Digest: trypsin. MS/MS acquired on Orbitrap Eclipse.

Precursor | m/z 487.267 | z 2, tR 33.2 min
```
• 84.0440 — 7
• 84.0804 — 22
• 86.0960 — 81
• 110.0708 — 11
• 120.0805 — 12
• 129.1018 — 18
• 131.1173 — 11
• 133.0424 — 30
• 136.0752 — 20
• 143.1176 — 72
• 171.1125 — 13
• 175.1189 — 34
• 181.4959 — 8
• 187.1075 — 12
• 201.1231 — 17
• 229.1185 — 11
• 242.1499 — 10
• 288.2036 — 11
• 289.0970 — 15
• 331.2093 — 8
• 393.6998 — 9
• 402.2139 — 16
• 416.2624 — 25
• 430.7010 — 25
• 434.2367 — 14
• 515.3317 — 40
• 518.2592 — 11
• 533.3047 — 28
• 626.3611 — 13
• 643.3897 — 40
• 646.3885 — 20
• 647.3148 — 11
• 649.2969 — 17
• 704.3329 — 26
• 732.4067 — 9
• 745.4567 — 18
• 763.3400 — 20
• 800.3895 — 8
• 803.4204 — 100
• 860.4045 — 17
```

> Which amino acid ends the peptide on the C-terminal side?
Residue: arginine (R).

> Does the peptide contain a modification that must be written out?
Yes. Modification(s): carbamidomethylation on C3.

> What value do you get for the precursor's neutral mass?
Subtract 1.00728 from the m/z and multiply the result by 2: 972.519 Da.

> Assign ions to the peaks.
175.1189  y1
288.2036  y2
416.2624  y3
515.3317  y4
643.3897  y5
803.4204  y6
402.2139  y6 2+
171.1125  b2
626.3611  y5-NH3
393.6998  y6-NH3 2+
143.1176  a2
242.1499  int. QL
289.0970  int. C(cam)Q
84.0440  immonium Q-NH3
86.0960  immonium L/I
133.0424  immonium C(cam)

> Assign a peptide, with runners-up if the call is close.
GIC(cam)QVQLR
Posterior probability: 0.99

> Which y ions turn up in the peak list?
y1, y2, y3, y4, y5 and y6.

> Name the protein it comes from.
Uncharacterized protein (TGME49_265840, S8G7H9), residues 888 to 895.

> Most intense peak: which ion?
Ion: y6. m/z: 803.4204. Corresponds to the last 6 residues (CQVQLR), charge 1+.